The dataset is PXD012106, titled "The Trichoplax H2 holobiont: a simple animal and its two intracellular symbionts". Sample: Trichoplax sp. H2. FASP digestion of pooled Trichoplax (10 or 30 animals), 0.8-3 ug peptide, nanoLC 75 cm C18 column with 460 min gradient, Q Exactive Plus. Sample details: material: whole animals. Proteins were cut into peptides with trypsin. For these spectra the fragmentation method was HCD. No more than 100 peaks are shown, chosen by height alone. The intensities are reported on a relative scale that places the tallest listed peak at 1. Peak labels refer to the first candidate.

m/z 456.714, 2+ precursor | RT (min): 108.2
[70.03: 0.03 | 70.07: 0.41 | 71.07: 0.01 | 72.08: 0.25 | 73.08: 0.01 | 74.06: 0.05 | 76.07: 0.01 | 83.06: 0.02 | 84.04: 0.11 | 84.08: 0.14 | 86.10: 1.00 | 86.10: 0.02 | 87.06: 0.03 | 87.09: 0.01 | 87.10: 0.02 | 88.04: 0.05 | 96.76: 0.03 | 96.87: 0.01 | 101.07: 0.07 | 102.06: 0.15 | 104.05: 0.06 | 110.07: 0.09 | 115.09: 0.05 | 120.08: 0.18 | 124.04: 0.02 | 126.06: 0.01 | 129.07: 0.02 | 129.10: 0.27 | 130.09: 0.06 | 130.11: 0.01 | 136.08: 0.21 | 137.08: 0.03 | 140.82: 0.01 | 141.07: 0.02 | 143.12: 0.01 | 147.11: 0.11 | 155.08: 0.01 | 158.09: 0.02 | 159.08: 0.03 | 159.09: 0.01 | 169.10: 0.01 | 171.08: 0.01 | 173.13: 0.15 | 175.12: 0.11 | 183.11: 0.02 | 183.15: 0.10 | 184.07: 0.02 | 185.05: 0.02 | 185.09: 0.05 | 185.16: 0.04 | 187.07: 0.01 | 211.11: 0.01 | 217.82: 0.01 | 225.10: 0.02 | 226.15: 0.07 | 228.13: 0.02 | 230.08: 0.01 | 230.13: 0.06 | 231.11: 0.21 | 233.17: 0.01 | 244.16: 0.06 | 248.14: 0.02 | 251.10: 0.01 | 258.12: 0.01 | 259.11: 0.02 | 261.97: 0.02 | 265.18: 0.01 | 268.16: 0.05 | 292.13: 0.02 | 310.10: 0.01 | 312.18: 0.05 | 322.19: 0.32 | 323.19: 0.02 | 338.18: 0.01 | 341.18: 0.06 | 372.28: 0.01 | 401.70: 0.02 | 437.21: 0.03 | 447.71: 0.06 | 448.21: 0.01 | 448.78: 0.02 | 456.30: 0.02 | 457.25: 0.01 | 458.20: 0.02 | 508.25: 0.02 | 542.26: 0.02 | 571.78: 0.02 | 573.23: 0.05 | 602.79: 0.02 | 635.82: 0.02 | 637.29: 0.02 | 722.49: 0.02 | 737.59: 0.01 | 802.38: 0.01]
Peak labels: y1 +R 175.12, y2 +F 322.19, y3 +D 437.21, y4 +A 508.25, y5 +E 637.29, y1-NH3 158.09, b2-H2O 258.12, b2-NH3 259.11, b5-H2O 573.23, a1 101.07, a2 248.14, p-H2O²⁺ 447.71, imm(E-H2O) 84.04, imm(D) 88.04, imm(E) 102.06, imm(F) 120.08, y2+i 323.19, p-H2O²⁺+i 448.21
Sequences that fit:
1. QFEADFR [99%]
Modified residues: none
Elemental formula: C41H57N11O13
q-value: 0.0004
Protein: Uncharacterized protein (TRIADDRAFT_60231, B3S7N2)
Location: 71-77
Stretches of unproven order: Q1-F2